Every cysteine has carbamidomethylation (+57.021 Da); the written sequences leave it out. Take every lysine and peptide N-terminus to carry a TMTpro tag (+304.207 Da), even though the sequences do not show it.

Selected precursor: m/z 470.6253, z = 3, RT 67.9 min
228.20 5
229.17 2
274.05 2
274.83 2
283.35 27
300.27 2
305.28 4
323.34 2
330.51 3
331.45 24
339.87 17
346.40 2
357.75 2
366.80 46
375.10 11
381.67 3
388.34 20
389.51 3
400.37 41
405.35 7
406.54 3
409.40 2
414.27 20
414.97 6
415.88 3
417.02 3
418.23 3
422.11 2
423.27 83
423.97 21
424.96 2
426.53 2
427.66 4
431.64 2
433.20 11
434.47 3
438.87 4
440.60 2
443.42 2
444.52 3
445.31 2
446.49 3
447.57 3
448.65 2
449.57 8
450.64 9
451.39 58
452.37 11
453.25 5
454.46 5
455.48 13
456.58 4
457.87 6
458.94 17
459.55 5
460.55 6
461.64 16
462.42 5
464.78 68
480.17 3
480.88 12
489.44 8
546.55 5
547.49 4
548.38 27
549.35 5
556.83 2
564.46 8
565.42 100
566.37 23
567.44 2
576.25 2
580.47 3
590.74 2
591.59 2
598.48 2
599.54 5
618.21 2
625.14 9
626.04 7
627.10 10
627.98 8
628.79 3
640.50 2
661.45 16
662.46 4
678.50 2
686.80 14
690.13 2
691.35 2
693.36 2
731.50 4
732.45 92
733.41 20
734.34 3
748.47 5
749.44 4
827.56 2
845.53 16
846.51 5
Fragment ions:
mz,ion
451.39,y1
565.42,y2
283.35,y2++
678.50,y3
339.87,y3++
661.45,b3
732.45,b4
366.80,b4++
845.53,b5
423.27,b5++
548.38,y2-NH3
414.27,b5-H2O++
405.35,a1
464.78,parent-H2O+++
452.37,y1 M+1
549.35,y2-NH3 M+1
566.37,y2 M+1
662.46,b3 M+1
733.41,b4 M+1
What it could be:
1) QLDALNK (tentative)
2) QLDAINK (tentative)
The sequence fits with Ile and with Leu.

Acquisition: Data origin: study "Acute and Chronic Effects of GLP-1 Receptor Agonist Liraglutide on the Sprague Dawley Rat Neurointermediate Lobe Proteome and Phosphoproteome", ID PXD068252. The sample material stems from Rattus norvegicus. Trypsin digestion, TMTpro 16-plex labelling, high pH reversed-phase fractionation (20 fractions), optional TiO2/FeNTA phosphopeptide enrichment, nano-LC-MS/MS on Orbitrap Fusion Lumos. Recorded for this sample: material: neurointermediate lobe of pituitary; strain: Sprague Dawley; fraction: 10. Protease: trypsin. The fragmentation method was CID, and the measurements were made on Orbitrap Fusion Lumos. Expect fragment mass errors of up to 0.5 m/z.